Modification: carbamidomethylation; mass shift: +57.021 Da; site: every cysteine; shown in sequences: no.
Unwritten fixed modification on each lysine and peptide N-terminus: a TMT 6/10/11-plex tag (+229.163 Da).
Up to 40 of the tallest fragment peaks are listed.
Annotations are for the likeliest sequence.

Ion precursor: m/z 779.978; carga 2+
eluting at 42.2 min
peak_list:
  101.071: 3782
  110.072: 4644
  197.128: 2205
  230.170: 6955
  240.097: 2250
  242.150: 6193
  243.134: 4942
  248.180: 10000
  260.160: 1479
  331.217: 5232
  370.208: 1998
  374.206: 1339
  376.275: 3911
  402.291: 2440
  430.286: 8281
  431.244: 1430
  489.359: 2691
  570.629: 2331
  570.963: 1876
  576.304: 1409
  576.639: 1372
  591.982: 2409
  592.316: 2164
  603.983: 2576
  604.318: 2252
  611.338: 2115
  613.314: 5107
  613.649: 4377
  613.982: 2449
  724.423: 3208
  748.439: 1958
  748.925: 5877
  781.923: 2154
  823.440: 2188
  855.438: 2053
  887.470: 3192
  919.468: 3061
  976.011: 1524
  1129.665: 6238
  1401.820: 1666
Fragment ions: 376.275: y1; 489.359: y2; 1129.665: y8; 331.217: b1; 430.286: b2; 402.291: a2; 230.170: whole tag
Hits:
* TVPELTAELK (fairly high)
Mods: only the fixed ones; Explained intensity: 27%; Cleavages seen: 4 of 9; Precursor neutral mass: 1557.941 Da

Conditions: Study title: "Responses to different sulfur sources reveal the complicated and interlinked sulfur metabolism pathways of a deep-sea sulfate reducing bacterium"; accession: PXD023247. Origin (species): Oceanidesulfovibrio marinus. Conditions of this sample: run type: fraction series; strain: CS1; material: cells. The enzyme used for digestion was trypsin. Recorded with HCD fragmentation (instrument: Q Exactive Plus).